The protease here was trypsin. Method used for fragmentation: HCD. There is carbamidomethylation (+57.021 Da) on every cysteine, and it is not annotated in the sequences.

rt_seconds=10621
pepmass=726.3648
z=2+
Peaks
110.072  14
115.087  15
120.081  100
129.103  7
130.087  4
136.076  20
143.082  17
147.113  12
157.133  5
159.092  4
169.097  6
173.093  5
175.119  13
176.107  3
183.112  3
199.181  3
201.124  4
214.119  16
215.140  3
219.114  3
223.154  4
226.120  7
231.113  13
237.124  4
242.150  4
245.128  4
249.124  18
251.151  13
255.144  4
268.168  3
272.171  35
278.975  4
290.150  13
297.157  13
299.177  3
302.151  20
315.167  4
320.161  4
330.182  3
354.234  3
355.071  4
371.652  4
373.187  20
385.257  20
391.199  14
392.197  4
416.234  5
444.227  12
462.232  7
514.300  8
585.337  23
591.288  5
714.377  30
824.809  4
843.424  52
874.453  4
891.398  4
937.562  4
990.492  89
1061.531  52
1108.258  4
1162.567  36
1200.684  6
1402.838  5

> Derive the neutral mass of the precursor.
The expression (m/z − 1.00728) × 2 evaluates to 1450.715 Da.

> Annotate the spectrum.
a2 at 115.087, immonium F at 120.081, b2 at 143.082, internal TA at 173.093, y1 at 175.119, internal AF at 219.114, internal FT-18 at 231.113, internal FT at 249.124, y2-17 at 255.144, y2 at 272.171, b3 at 290.150, internal AFT-18 at 302.151, internal AFT at 320.161, b4-18 at 373.187, y3 at 385.257, b4 at 391.199, b5-18 at 444.227, b5 at 462.232, y4 at 514.300, y5 at 585.337, b6-18 at 591.288, y6 at 714.377, y7 at 843.424, y8 at 990.492, y9 at 1061.531, y10 at 1162.567

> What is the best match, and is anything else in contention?
AAFTAFEEAQ(deam)LPR
Chance of being right: 99%

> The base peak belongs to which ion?
The peak at m/z 120.081 is immonium F: the immonium ion of phenylalanine.

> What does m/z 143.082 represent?
You are looking at b2 at m/z 143.082, which corresponds to the first 2 residues (AA), charge 1+.